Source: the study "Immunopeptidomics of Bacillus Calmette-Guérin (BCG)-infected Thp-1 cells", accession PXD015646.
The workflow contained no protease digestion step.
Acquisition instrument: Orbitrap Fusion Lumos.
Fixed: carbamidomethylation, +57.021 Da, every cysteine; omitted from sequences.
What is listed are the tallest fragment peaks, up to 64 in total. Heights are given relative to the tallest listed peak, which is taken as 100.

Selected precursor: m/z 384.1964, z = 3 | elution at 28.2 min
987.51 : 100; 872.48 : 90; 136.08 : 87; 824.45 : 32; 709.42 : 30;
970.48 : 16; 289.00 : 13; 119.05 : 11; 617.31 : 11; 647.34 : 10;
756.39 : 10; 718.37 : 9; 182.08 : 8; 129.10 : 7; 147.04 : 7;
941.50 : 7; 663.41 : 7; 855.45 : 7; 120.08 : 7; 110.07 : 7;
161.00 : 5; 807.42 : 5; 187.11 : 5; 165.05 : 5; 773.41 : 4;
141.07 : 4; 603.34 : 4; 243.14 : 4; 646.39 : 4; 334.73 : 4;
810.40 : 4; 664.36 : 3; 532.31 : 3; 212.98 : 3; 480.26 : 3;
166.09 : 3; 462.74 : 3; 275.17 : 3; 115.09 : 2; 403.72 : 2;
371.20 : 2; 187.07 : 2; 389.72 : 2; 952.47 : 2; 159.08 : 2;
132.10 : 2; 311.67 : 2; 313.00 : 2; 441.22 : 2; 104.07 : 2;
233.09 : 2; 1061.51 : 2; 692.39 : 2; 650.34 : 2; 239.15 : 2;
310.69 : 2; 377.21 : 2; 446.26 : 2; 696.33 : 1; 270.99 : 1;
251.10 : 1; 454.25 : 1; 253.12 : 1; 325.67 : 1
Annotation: [(987.51, "y8"), (872.48, "y7"), (136.08, "imm Y"), (970.48, "y8-NH3"), (617.31, "y5"), (756.39, "y6-NH3"), (182.08, "y1"), (855.45, "y7-NH3"), (110.07, "imm H"), (773.41, "y6"), (810.40, "b6-NH3"), (480.26, "y4"), (371.20, "DVR internal"), (952.47, "b8-NH3"), (441.22, "b7-NH3++"), (251.10, "a2"), (253.12, "y2")]
Call: YDVRHRAAY, probability 0.99
Modifications: none; Formula: C51H75N17O14; Monoisotopic mass: 1149.5679 Da; Precursor error: -0.5 ppm; Intensity explained: 60%; Cleavages seen: 7 of 8; Observed mass: 1149.567 Da; Order taken from the database: R6-A7